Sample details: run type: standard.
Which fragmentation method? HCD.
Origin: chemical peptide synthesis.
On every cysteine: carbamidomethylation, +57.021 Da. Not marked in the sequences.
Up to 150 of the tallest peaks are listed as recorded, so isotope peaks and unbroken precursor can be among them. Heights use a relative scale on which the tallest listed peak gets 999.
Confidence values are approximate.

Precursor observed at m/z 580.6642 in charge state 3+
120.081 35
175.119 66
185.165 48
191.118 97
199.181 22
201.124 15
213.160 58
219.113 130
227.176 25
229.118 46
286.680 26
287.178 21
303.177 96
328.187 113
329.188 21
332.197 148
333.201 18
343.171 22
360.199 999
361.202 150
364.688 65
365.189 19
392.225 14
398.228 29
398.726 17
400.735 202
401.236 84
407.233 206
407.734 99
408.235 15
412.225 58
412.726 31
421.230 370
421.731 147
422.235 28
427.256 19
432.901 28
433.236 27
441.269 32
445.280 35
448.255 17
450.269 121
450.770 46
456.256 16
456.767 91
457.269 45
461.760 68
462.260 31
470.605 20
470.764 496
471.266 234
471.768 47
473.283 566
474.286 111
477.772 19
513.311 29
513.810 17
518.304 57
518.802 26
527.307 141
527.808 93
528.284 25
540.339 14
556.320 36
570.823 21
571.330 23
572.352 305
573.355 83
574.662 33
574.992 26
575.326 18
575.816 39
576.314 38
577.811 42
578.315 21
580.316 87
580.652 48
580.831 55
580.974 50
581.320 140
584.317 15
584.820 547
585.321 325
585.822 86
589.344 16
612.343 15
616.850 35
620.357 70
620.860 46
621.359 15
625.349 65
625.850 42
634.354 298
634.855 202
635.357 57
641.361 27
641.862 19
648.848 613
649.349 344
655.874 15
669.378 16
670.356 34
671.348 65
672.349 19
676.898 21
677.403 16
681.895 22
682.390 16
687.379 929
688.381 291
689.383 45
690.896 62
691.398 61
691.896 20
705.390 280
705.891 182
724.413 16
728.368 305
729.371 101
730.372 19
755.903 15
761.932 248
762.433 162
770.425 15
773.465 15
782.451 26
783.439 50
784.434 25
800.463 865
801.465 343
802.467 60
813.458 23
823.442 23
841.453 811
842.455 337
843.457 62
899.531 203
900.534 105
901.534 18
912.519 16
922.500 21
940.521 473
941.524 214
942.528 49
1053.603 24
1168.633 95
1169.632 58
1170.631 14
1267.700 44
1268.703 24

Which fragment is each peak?
| m/z | ion |
|---|---|
| 175.12 | y1 |
| 303.18 | y2 |
| 360.20 | y3 |
| 473.28 | y4 |
| 572.35 | y5 |
| 286.68 | y5(2+) |
| 687.38 | y6 |
| 800.46 | y7 |
| 400.74 | y7(2+) |
| 899.53 | y8 |
| 450.27 | y8(2+) |
| 556.32 | b6 |
| 671.35 | b7 |
| 728.37 | b8 |
| 364.69 | b8(2+) |
| 841.45 | b9 |
| 421.23 | b9(2+) |
| 940.52 | b10 |
| 470.76 | b10(2+) |
| 1053.60 | b11 |
| 527.31 | b11(2+) |
| 1168.63 | b12 |
| 584.82 | b12(2+) |
| 1267.70 | b13 |
| 634.35 | b13(2+) |
| 690.90 | b14(2+) |
| 783.44 | b16(2+) |
| 343.17 | y3-NH3 |
| 456.26 | y4-NH3 |
| 670.36 | y6-NH3 |
| 782.45 | y7-H2O |
| 392.23 | y7-NH3(2+) |
| 584.32 | y11-NH3(2+) |
| 823.44 | b9-H2O |
| 412.23 | b9-H2O(2+) |
| 461.76 | b10-H2O(2+) |
| 518.30 | b11-H2O(2+) |
| 575.82 | b12-H2O(2+) |
| 625.35 | b13-H2O(2+) |
| 681.90 | b14-H2O(2+) |
| 813.46 | a9 |
| 574.66 | parent-H2O(3+) |
| 185.17 | LV-CO internal |
| 201.12 | LD-CO internal |
| 213.16 | LV internal |
| 229.12 | LD internal |
| 328.19 | VLD internal |
| 427.26 | VLDV internal |
| 441.27 | LVLD internal |
| 329.19 | VLD internal M+1 |
| 361.20 | y3 M+1 |
| 365.19 | b8(2+) M+1 |
| 401.24 | y7(2+) M+1 |
| 412.73 | b9-H2O(2+) M+1 |
| 421.73 | b9(2+) M+1 |
| 422.24 | b9(2+) M+2 |
| 450.77 | y8(2+) M+1 |
| 462.26 | b10-H2O(2+) M+1 |
| 471.27 | b10(2+) M+1 |
| 471.77 | b10(2+) M+2 |
| 474.29 | y4 M+1 |
| 518.80 | b11-H2O(2+) M+1 |
| 527.81 | b11(2+) M+1 |
| 573.36 | y5 M+1 |
| 574.99 | parent-H2O(3+) M+1 |
| 575.33 | parent-H2O(3+) M+2 |
| 576.31 | b12-H2O(2+) M+1 |
| 585.32 | b12(2+) M+1 |
| 585.82 | b12(2+) M+2 |
| 625.85 | b13-H2O(2+) M+1 |
| 634.86 | b13(2+) M+1 |
| 635.36 | b13(2+) M+2 |
| 672.35 | b7 M+1 |
| 682.39 | b14-H2O(2+) M+1 |
| 688.38 | y6 M+1 |
| 689.38 | y6 M+2 |
| 691.40 | b14(2+) M+1 |
| 691.90 | b14(2+) M+2 |
| 729.37 | b8 M+1 |
| 730.37 | b8 M+2 |
| 801.47 | y7 M+1 |
| 802.47 | y7 M+2 |
| 842.46 | b9 M+1 |
| 843.46 | b9 M+2 |
| 900.53 | y8 M+1 |
| 901.53 | y8 M+2 |
| 941.52 | b10 M+1 |
| 942.53 | b10 M+2 |
| 1169.63 | b12 M+1 |
| 1170.63 | b12 M+2 |
| 1268.70 | b13 M+1 |

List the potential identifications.
- TRVGAADGLVLDVLGQR	99%

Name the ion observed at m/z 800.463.
Identity of m/z 800.463: y7 - the last 7 residues (LDVLGQR), charge 1+.

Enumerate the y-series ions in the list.
y1, y2, y3, y4, y5, y6, y7 and y8.

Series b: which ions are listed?
b6, b7, b8, b9, b10, b11, b12, b13, b14 and b16.

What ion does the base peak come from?
m/z 360.199: y3, the last 3 residues (GQR), charge 1+.